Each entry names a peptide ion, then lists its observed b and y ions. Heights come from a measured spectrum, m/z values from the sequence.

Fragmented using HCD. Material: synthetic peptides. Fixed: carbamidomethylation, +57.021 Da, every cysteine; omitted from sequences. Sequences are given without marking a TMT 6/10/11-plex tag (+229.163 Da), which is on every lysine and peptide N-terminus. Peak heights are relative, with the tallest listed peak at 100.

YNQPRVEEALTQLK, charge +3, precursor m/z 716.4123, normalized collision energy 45
309.213;1 y_3^2+
376.276;100 y_1
393.234;28 b_1
444.748;8 b_5^2+
489.360;52 y_2
494.282;1 b_6^2+
507.276;40 b_2
558.804;9 b_7^2+
617.418;26 y_3
623.325;26 b_8^2+
630.374;1 y_9^2+
635.335;75 b_3
658.843;12 b_9^2+
715.385;10 b_10^2+
718.466;22 y_4
732.388;7 b_4
765.909;6 b_11^2+
829.939;3 b_12^2+
886.481;2 b_13^2+
888.489;6 b_5
902.587;5 y_6
987.557;3 b_6
1031.630;4 y_7
1116.600;5 b_7
1245.642;12 b_8
1316.680;4 b_9
1771.954;6 b_13

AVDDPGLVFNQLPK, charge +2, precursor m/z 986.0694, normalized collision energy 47
301.207;74 b_1
376.276;32 y_1
400.276;26 b_2
473.328;75 y_2
515.303;56 b_3
586.413;4 y_3
630.330;100 b_4
727.382;4 b_5
784.404;34 b_6
897.488;17 b_7
996.556;4 b_8

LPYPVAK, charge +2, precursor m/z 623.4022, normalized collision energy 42
322.221;11 y_4^2+
343.254;88 b_1
376.276;38 y_1
440.307;10 b_2
447.313;65 y_2
546.381;13 y_3
603.370;14 b_3
643.434;100 y_4
799.492;2 b_5
806.497;11 y_5
903.550;28 y_6

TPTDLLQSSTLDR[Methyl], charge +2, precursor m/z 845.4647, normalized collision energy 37
189.135;100 y_1
304.162;3 y_2
331.218;97 b_1
518.293;5 y_4
529.318;5 b_3
605.325;8 y_5
644.345;57 b_4
680.359;3 y_12^2+
692.357;12 y_6
757.429;27 b_5
820.416;13 y_7
870.513;19 b_6
933.500;12 y_8
998.572;10 b_7
1046.584;46 y_9
1085.604;5 b_8
1161.611;7 y_10
1172.636;4 b_9
1262.659;6 y_11
1359.711;56 y_12
1501.795;6 b_12

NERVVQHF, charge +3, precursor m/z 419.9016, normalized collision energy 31
166.086;17 y_1
303.145;10 y_2
315.182;10 b_3^2+
344.213;3 b_1
364.716;3 b_4^2+
414.250;20 b_5^2+
473.256;4 b_2
478.280;100 b_6^2+
546.809;22 b_7^2+
629.357;1 b_3
827.494;5 b_5
955.552;12 b_6

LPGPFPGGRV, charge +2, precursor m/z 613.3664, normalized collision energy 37
343.254;93 b_1
365.206;1 y_7^2+
388.230;1 y_4
440.307;2 b_2
442.243;6 y_9^2+
485.283;13 y_5
497.328;9 b_3
554.827;5 b_9^2+
594.381;1 b_4
632.352;1 y_6
729.404;6 y_7
741.450;14 b_5
786.426;7 y_8
883.478;100 y_9
952.545;1 b_8

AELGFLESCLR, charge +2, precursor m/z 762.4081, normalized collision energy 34
175.119;68 y_1
288.203;13 y_2
301.207;53 b_1
430.250;100 b_2
448.234;5 y_3
535.266;84 y_4
543.334;44 b_3
600.355;35 b_4
664.308;13 y_5
747.424;80 b_5
777.392;22 y_6
860.508;46 b_6
924.461;14 y_7
981.482;57 y_8
989.551;58 b_7
1076.583;15 b_8
1094.566;49 y_9
1223.609;32 y_10
1236.613;13 b_9
1349.697;15 b_10